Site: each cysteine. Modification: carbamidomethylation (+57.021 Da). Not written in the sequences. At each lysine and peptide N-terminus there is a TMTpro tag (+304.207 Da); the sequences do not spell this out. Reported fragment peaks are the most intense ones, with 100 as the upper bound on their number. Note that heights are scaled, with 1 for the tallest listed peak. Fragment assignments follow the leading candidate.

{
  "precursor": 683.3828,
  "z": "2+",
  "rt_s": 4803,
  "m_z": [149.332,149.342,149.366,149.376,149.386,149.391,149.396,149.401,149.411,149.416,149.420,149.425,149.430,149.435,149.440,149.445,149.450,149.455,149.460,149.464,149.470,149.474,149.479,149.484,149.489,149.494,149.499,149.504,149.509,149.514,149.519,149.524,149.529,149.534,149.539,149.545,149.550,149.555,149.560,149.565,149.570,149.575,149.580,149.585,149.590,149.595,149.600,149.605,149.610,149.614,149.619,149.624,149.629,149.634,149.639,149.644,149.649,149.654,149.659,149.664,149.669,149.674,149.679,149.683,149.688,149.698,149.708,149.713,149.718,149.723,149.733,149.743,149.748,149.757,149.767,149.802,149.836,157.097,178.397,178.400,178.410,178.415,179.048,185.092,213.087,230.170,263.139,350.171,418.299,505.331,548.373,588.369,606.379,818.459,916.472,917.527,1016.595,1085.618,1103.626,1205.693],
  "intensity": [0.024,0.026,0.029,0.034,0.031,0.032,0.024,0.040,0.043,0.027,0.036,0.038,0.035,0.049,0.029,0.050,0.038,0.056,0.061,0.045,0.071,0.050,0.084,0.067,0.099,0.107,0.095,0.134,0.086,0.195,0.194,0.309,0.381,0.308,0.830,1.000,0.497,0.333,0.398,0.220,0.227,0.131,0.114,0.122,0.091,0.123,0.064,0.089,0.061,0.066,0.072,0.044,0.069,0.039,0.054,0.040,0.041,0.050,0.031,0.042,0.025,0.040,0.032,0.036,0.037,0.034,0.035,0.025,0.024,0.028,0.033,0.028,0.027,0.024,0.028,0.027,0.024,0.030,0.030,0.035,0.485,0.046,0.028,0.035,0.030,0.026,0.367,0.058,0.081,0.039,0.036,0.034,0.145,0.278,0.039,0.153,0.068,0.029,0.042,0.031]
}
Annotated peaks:
mz,ion
263.139,y2
350.171,y3
418.299,b1
505.331,b2
606.379,b3
818.459,b5
917.527,b6
1016.595,b7
1103.626,b8
588.369,b3-H2O
1085.618,b8-H2O
Sequence: LSTPDVVSPF
Posterior probability: 85%
Competing matches: nothing close
Mods: only the fixed ones; Elemental formula: C57[13C]7H101N11[15N]2O19; Monoisotopic mass: 1364.7512 Da; Error: -0.1 ppm; Intensity explained: 12%; Backbone bonds with an ion: 7 of 9; Protein match: Nucleoporin NDC1 (NDC1, Q9BTX1); Protein's organism: Homo sapiens; Precursor neutral mass: 1364.751 Da; Peptide ends: one end was not made by the enzyme; Order not fixed by the main ion series: P4-D5, P9-F10

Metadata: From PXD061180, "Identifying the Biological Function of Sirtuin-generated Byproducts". Sample organism: Homo sapiens. Sample details: strain: HCT116; material: cell lysate; extract: soluble fraction after 48-58 °C heat gradient; multiplexed treatments: water control, O-acetyl-ADP-ribose, ADP-ribose, nicotinamide, NAD, AMP (1 mM each). The digest was prepared with trypsin. Acquisition: HCD on Orbitrap Fusion Lumos.